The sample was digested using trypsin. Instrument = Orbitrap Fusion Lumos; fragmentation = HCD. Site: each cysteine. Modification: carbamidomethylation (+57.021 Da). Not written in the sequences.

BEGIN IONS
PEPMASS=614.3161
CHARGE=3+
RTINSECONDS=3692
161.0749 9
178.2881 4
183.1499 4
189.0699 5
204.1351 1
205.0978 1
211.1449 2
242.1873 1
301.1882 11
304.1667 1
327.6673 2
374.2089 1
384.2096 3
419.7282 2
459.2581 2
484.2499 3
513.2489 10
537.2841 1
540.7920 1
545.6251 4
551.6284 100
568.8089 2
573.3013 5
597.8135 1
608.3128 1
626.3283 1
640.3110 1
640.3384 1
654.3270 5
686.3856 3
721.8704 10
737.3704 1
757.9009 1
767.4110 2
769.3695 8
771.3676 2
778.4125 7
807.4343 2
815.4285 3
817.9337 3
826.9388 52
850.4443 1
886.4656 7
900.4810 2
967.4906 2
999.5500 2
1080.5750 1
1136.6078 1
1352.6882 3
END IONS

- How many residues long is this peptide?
  Length: 17 residues.

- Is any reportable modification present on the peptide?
  Yes, this peptide has methylation on E6.

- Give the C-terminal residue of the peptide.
  It is lysine (K).

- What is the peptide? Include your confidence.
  {"GMPLYE(+14.02)HIAELNGTPGK": 0.90}

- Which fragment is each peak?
  204.14,y2
301.19,y3
459.26,y5
573.30,y6
686.39,y7
815.43,y8
886.47,y9
999.55,y10
1136.61,y11
568.81,y11^2+
640.34,y12^2+
721.87,y13^2+
778.41,y14^2+
826.94,y15^2+
551.63,y15^3+
189.07,b2
817.93,y15-H2O^2+
161.07,a2
608.31,prec-H2O^3+
183.15,int(PL-CO)
211.14,int(PL)
374.21,int(PLY)
654.33,int(PLYE(+14.02)H)
767.41,int(PLYE(+14.02)HI)